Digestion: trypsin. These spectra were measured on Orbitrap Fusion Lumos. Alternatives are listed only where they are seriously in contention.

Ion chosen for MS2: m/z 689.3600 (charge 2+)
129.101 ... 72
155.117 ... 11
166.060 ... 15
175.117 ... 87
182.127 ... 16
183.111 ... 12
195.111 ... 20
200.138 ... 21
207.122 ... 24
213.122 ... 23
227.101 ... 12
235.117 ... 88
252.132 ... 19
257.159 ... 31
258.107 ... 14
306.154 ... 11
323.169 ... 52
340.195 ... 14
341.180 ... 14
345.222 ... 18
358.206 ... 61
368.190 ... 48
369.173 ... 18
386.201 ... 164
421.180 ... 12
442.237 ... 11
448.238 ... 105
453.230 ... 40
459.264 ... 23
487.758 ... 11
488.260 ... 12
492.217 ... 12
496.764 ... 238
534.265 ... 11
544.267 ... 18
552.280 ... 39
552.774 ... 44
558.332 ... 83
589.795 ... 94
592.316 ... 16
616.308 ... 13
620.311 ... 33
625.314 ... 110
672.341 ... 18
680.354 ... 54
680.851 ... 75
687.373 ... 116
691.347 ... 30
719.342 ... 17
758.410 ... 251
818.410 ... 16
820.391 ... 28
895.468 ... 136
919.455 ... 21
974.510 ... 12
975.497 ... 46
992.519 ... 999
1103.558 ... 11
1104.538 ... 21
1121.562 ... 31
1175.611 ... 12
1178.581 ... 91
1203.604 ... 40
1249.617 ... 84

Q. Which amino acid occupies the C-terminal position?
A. R (arginine).

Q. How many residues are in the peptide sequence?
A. A total of 13 residues.

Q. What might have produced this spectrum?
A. KAGEPHAEVNAVR (99%)

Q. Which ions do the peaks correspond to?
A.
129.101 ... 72 [none]
155.117 ... 11 [none]
166.060 ... 15 [none]
175.117 ... 87 [y_1]
182.127 ... 16 [b_2-H2O]
183.111 ... 12 [b_2-NH3]
195.111 ... 20 [none]
200.138 ... 21 [b_2]
207.122 ... 24 [internal-PH-CO]
213.122 ... 23 [none]
227.101 ... 12 [internal-EP]
235.117 ... 88 [internal-PH]
252.132 ... 19 [none]
257.159 ... 31 [b_3]
258.107 ... 14 [internal-AGE]
306.154 ... 11 [internal-PHA]
323.169 ... 52 [none]
340.195 ... 14 [none]
341.180 ... 14 [none]
345.222 ... 18 [y_3]
358.206 ... 61 [a_4]
368.190 ... 48 [b_4-H2O]
369.173 ... 18 [b_4-NH3]
386.201 ... 164 [b_4]
421.180 ... 12 [internal-GEPH]
442.237 ... 11 [y_4-NH3]
448.238 ... 105 [y_8 2+]
453.230 ... 40 [none]
459.264 ... 23 [y_4]
487.758 ... 11 [y_9-H2O 2+]
488.260 ... 12 [y_9-H2O 2+ isotope]
492.217 ... 12 [none]
496.764 ... 238 [y_9 2+]
534.265 ... 11 [internal-PHAEV]
544.267 ... 18 [none]
552.280 ... 39 [y_10-H2O 2+]
552.774 ... 44 [b_11 2+]
558.332 ... 83 [y_5]
589.795 ... 94 [y_11 2+]
592.316 ... 16 [a_6]
616.308 ... 13 [y_12-H2O 2+]
620.311 ... 33 [b_6]
625.314 ... 110 [y_12 2+]
672.341 ... 18 [none]
680.354 ... 54 [precursor-H2O 2+]
680.851 ... 75 [precursor-NH3 2+]
687.373 ... 116 [y_6]
691.347 ... 30 [b_7]
719.342 ... 17 [none]
758.410 ... 251 [y_7]
818.410 ... 16 [none]
820.391 ... 28 [b_8]
895.468 ... 136 [y_8]
919.455 ... 21 [b_9]
974.510 ... 12 [y_9-H2O]
975.497 ... 46 [y_9-NH3]
992.519 ... 999 [y_9]
1103.558 ... 11 [y_10-H2O]
1104.538 ... 21 [b_11]
1121.562 ... 31 [y_10]
1175.611 ... 12 [a_12]
1178.581 ... 91 [y_11]
1203.604 ... 40 [b_12]
1249.617 ... 84 [y_12]

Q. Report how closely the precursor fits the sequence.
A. Taking 689.3653 as the calculated m/z, the error equals -7.7 ppm.